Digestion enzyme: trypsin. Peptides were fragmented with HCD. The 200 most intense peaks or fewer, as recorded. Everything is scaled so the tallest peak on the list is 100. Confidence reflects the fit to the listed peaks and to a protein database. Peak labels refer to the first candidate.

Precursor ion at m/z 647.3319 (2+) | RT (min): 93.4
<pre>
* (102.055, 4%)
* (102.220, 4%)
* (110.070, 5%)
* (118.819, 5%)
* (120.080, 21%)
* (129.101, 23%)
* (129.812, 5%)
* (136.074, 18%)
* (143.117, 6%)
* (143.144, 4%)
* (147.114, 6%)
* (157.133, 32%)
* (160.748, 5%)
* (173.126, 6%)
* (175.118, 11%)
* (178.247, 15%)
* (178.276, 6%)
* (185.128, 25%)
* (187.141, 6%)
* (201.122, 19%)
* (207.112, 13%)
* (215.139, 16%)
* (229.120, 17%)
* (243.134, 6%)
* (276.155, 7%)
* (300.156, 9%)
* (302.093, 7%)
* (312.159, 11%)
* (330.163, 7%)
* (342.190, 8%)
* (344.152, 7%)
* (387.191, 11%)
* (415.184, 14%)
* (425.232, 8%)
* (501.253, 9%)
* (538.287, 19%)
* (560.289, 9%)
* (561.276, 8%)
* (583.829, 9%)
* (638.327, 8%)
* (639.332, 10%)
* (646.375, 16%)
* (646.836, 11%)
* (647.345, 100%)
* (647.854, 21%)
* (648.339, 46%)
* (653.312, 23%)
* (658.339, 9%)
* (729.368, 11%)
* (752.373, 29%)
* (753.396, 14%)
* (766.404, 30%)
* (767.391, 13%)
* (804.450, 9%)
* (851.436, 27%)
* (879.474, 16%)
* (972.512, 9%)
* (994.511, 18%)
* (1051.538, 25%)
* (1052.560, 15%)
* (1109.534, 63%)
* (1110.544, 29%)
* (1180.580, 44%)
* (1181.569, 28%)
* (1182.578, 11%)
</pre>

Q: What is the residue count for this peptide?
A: It contains 11 residues.

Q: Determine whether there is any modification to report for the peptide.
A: Nope.

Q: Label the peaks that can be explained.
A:
* 102.055 = imm E
* 129.101 = y1-H2O
* 136.074 = imm Y
* 147.114 = y1
* 157.133 = a2
* 185.128 = b2
* 201.122 = internal-DL-CO
* 229.120 = internal-DL
* 276.155 = y2
* 300.156 = b3
* 415.184 = b4
* 538.287 = y4
* 638.327 = prec-H2O++
* 653.312 = y5
* 766.404 = y6
* 879.474 = y7
* 994.511 = y8
* 1109.534 = y9
* 1110.544 = y9 isotope
* 1180.580 = y10

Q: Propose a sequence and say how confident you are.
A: IADDLIDYVEK
Conf.: confident, 99%

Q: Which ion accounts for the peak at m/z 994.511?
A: The identity of the m/z 994.511 peak is y8: the last 8 residues (DLIDYVEK), charge 1+.

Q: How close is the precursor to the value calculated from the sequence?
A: The theoretical m/z is 647.3323, which gives an error of -0.6 ppm.

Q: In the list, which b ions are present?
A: b2, b3 and b4.

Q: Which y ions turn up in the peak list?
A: y1, y2, y4, y5, y6, y7, y8, y9 and y10.